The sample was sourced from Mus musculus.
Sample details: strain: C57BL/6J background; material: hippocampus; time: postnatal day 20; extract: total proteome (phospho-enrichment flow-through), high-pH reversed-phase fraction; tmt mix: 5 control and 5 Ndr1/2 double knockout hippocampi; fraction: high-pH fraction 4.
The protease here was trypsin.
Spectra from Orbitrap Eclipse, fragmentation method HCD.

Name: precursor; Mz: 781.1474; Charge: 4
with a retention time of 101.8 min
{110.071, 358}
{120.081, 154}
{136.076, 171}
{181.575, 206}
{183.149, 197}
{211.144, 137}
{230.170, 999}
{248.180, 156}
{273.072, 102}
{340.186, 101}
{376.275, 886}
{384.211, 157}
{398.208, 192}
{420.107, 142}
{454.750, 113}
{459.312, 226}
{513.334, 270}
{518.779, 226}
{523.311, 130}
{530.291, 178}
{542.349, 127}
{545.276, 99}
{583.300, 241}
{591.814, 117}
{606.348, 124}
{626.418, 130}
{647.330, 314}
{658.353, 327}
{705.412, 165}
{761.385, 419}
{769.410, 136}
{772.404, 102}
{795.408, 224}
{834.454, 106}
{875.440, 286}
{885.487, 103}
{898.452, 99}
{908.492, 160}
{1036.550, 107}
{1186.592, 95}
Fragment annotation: 376.275 = y1 +K[TMT6plex], 523.311 = y2 +M[Oxidation], 530.291 = b2 +[TMT6plex]-YH, 658.353 = b3 +Q, 795.408 = b4 +H, 398.208 = b4++, 908.492 = b5 +L, 454.750 = b5++, 1036.550 = b6 +Q, 518.779 = b6++, 583.300 = b7++ +E, 647.330 = b8++ +Q, 761.385 = b10++ +LD, 875.440 = b12++ +LD, 459.312 = y2-CH4SO, 606.348 = y3-CH4SO, 769.410 = y4-CH4SO, 898.452 = y5-CH4SO, 183.149 = int(PL-CO), 211.144 = int(PL), 340.186 = int(PLE), 110.071 = Imm-H, 136.076 = Imm-Y, 230.170 = cleaved tag
Interpretation: [TMT6plex]-YHQHLQEQLDLDLSPLEYM[Oxidation]M[Oxidation]K[TMT6plex] - 99%
Modifications: a TMT 6/10/11-plex tag on the N-terminus, oxidation on M19, oxidation on M20 and a TMT 6/10/11-plex tag on K21
Elemental formula: C133[13C]8H219N31[15N]2O42S2
Precursor error: -2.0 ppm
Protein: ATP-binding cassette sub-family F member 2 (Abcf2, Q99LE6)
Precursor neutral mass: 3120.560 Da